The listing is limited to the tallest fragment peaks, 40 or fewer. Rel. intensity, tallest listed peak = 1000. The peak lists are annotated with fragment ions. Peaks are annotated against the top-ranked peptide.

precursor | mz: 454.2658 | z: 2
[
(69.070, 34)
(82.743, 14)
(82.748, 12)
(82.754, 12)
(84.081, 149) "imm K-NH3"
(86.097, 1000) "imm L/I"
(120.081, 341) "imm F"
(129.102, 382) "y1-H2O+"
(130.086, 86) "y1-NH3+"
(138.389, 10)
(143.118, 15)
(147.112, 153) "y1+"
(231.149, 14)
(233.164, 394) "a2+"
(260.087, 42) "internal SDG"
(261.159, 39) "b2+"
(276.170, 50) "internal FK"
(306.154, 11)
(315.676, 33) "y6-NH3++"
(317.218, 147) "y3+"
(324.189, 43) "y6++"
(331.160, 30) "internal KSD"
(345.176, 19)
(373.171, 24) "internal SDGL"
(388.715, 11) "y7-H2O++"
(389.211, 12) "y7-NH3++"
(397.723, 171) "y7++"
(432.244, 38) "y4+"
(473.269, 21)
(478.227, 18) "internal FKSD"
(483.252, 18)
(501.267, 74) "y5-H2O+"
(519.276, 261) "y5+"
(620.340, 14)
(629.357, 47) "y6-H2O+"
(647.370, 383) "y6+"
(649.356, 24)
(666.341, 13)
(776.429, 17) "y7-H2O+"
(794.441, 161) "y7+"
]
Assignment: IFKSDGLK
Estimated probability: 0.99
Not ruled out: nothing close
Monoisotopic mass: 906.5175 Da
Mass error: -0.5 ppm
Cleavages seen: 6 of 7
Protein: ADP/ATP translocase 1 (Slc25a4, Q05962)
Location: 164-171
Species: Rattus norvegicus

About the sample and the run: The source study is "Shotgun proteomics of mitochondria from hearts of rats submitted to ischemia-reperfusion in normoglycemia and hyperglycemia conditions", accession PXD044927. In terms of species, the sample is from Rattus norvegicus. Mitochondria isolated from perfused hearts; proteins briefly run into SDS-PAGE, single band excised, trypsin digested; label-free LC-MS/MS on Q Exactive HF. Experimental condition: material: cardiac mitochondria; treatment: ex vivo ischemia-reperfusion; medium: hyperglycemic Krebs-Henseleit buffer. Digest: trypsin. These spectra were measured on Q Exactive HF.